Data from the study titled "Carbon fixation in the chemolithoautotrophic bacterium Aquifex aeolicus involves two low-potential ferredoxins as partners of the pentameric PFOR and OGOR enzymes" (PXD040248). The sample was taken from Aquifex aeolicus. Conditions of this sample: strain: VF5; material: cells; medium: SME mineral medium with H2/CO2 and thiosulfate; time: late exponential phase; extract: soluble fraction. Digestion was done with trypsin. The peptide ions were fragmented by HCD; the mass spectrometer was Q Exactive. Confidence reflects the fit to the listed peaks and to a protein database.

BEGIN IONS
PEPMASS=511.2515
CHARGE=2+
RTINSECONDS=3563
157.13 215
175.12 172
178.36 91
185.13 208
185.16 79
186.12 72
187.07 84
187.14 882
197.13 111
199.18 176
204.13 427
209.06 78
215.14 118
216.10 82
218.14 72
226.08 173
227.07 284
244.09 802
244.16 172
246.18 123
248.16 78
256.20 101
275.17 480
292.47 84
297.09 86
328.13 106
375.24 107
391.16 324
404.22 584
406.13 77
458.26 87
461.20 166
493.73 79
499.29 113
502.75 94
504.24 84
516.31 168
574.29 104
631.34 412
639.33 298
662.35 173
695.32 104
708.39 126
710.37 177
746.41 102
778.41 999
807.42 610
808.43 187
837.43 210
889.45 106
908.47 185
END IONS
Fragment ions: y2 (204.13) | y3 (275.17) | y5 (516.31) | y6 (631.34) | y7 (778.41) | b2 (244.09) | b3 (391.16) | y2-H2O (186.12) | y5-NH3 (499.29) | b2-H2O (226.08) | b2-NH3 (227.07) | a2 (216.10) | IA-CO internal (157.13) | IA internal (185.13) | FDQI internal (504.24)
Sequences that fit:
#1 DQFDQIAGK (prob. 0.99)
Modified residues: none; Calculated mass: 1020.4876 Da; Measured neutral mass: 1020.488 Da